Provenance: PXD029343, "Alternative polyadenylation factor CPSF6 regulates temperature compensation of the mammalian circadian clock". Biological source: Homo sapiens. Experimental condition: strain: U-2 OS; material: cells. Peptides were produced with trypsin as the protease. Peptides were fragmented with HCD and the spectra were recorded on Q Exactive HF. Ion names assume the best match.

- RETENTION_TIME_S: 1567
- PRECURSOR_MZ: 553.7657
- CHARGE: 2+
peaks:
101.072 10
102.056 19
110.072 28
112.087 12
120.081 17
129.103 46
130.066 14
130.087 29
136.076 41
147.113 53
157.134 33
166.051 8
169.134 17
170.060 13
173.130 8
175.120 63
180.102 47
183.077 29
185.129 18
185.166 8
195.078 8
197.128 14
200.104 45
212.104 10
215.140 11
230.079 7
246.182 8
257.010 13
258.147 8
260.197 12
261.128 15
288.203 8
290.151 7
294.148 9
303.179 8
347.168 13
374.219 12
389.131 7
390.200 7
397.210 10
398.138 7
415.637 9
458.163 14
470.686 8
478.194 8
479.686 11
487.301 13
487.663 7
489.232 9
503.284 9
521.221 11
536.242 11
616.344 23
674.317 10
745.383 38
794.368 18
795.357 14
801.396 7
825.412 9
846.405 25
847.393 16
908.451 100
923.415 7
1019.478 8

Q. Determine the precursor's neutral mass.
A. 1105.517 Da, which is the difference m/z − 1.00728 multiplied by 2.

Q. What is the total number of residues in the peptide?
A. 9 amino acid residues.

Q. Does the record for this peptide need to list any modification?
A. Yes, the following: oxidation on M2.

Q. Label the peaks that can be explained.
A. [(147.113, "y1 +K"), (397.210, "y3 +SY"), (674.317, "y5 +YN"), (846.405, "y7 +TA"), (261.128, "b2 +LM(ox)"), (129.103, "y1-H2O"), (130.087, "y1-NH3"), (197.128, "b2-CH4SO"), (136.076, "Imm-Y")]

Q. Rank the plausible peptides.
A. LM(ox)TAYNSYK
Certainty: very strong, 99%

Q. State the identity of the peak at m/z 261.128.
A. That's b2 at m/z 261.128, in other words the first 2 residues (LM), charge 1+.

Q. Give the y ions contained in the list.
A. y1, y3, y5 and y7.

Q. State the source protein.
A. Protein sel-1 homolog 1 (SEL1L, Q9UBV2), residues 559 to 567.

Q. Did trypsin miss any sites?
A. No site was missed.